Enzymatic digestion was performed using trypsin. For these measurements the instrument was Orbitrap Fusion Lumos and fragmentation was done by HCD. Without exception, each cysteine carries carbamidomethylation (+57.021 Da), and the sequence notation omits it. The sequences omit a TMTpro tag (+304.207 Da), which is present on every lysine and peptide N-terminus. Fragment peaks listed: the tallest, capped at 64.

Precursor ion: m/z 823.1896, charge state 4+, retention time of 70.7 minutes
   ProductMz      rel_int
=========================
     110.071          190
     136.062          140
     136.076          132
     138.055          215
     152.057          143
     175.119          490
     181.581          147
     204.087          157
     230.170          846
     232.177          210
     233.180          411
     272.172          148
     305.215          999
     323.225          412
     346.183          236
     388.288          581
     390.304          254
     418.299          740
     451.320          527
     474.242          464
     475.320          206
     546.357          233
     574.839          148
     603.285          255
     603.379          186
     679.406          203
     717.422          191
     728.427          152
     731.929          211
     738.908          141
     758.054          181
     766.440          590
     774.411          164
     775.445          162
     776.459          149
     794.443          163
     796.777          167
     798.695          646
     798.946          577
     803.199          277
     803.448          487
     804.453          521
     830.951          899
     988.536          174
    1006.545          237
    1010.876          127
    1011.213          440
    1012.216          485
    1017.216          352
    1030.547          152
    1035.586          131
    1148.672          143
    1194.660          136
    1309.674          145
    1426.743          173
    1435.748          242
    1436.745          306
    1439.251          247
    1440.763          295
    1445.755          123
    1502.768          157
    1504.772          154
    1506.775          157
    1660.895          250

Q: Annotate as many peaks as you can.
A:
mz,ion
175.119,y(1)
346.183,y(3)
474.242,y(4)
603.285,y(5)
1035.586,y(6)
1148.672,y(7)
574.839,y(7)++
738.908,y(10)++
1660.895,y(12)
830.951,y(12)++
418.299,b(1)
475.320,b(2)
546.357,b(3)
603.379,b(4)
717.422,b(6)
804.453,b(7)
1030.547,b(9)
731.929,b(10)++
1194.660,y(16)-H3PO4++
766.440,b(11)-H3PO4++
390.304,a(1)
776.459,a(7)
798.695,parent-H3PO4++++
305.215,whole tag
798.946,parent-H3PO4++++ M+1

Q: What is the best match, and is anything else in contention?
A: LGAGGGSPEKS(ph)PSAQELKEQGNR (prob. 99%)

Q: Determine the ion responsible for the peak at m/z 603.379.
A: The ion at m/z 603.379 is b(4), corresponding to the first 4 residues (LGAG), charge 1+.

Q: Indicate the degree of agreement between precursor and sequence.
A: A theoretical m/z of 823.1894 puts the error at +0.2 ppm.

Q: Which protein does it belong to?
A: E3 ubiquitin-protein ligase CHIP (STUB1, Q9UNE7), residues 13 to 35.

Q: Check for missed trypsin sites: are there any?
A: The chain stayed uncut after K10 and K18, which makes 2.